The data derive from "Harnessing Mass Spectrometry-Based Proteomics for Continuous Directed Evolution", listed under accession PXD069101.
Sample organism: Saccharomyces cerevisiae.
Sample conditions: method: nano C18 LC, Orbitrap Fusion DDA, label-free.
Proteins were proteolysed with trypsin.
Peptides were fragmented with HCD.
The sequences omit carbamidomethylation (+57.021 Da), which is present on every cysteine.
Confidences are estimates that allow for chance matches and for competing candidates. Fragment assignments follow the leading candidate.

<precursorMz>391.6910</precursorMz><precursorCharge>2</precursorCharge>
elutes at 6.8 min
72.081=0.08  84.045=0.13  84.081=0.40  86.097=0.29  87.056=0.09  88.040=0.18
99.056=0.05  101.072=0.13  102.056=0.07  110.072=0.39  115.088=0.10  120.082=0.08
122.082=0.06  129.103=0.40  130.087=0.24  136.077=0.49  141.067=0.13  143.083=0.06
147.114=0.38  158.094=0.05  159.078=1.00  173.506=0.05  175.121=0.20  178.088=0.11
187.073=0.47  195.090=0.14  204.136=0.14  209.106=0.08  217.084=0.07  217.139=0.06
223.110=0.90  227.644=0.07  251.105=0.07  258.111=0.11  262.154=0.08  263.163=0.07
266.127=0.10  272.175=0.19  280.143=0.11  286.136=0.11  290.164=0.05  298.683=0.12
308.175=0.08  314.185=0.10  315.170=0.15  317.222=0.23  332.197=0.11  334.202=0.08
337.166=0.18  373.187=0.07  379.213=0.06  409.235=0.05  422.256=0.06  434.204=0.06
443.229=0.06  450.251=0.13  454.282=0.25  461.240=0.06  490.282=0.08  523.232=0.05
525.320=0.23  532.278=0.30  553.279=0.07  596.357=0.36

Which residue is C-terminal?
That is lysine (K).

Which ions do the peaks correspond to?
84.045 imm. E-18 | 84.081 imm. K-17 | 101.072 imm. Q | 102.056 imm. E | 129.103 y1-18 | 130.087 y1-17 | 136.077 imm. Y | 147.114 y1 | 204.136 y2 | 223.110 a2 | 251.105 b2 | 314.185 y3-18 | 315.170 y3-17 | 332.197 y3 | 443.229 y4-18 | 461.240 y4 | 532.278 y5

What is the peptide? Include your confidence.
SYAEQGK
Reliability: high, 99%

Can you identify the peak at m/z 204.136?
The identity of the m/z 204.136 peak is y2: the last 2 residues (GK), charge 1+.

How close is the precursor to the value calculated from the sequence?
Theoretical m/z = 391.6876, thus error = +8.7 ppm.

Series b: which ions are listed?
b2.

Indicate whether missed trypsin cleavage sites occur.
No missed sites.